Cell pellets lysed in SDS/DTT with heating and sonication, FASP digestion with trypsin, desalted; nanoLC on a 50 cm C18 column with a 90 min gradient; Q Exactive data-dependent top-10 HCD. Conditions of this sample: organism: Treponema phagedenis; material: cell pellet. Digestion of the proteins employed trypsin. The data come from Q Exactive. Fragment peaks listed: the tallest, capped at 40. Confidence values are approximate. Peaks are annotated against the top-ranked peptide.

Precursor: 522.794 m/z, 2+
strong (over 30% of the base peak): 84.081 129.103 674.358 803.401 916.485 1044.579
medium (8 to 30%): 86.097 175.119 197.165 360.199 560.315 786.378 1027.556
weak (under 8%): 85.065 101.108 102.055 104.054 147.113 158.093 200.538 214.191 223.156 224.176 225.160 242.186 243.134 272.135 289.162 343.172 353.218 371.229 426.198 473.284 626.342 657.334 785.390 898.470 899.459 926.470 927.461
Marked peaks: 84.081 Imm-K-NH3 | 86.097 Imm-L/I | 101.108 a1 | 102.055 Imm-E | 158.093 y1-NH3 | 175.119 y1 | 214.191 a2 | 224.176 b2-H2O | 225.160 b2-NH3 | 242.186 b2 | 243.134 internal-LE | 272.135 y2-NH3 | 289.162 y2 | 343.172 y3-NH3 | 353.218 b3-H2O | 360.199 y3 | 371.229 b3 | 473.284 y4 | 560.315 y5 | 657.334 y6-NH3 | 674.358 y6 | 785.390 y7-H2O | 786.378 y7-NH3 | 803.401 y7 | 898.470 y8-H2O | 899.459 y8-NH3 | 916.485 y8 | 1044.579 precursor
Proposed peptides:
* KLENSLANR (0.99)
Modifications: none
Calculated monoisotopic mass: 1043.5724 Da
Explained intensity: 82%
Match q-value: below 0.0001
From protein: Uncharacterized protein (FUT82_07795, A0A0B7GPS7)
Position in protein: 242-250
Observed mass: 1043.573 Da
Stretches of unproven order: none